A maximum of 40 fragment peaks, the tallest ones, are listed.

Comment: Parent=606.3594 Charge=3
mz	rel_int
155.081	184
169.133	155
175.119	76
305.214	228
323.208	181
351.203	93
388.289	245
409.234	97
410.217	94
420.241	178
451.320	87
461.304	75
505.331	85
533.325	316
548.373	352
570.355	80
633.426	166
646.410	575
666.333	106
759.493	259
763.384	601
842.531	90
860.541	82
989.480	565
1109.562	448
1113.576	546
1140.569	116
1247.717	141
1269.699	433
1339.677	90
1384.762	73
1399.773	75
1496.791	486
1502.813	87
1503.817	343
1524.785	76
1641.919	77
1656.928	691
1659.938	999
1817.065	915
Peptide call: [TMTpro]-LSVSVTQLDPK[TMTpro], carrying a sodium ion in place of a proton (+21.982 Da) at an undetermined site (long shot, 25%)
Matched peaks:
| m/z | ion |
|---|---|
| 451.320 | y1 |
| 548.373 | y2 |
| 1399.773 | y10 |
| 505.331 | b2 |
| 1269.699 | b9 |
| 1817.065 | precursor |
| 305.214 | cleaved tag |

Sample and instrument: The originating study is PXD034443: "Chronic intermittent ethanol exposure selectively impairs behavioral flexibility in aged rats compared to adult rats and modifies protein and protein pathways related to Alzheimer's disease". Sample: Rattus norvegicus. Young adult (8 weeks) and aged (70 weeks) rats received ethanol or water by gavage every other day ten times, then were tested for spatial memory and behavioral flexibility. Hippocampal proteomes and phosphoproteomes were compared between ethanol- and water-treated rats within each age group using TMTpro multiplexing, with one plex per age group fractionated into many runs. Sample details: material: hippocampus; time: aged (70 weeks old at start); tmt mix: ethanol gavage and water gavage rats; fraction: 10. Peptides were produced with trypsin as the protease. Instrument = Q Exactive HF.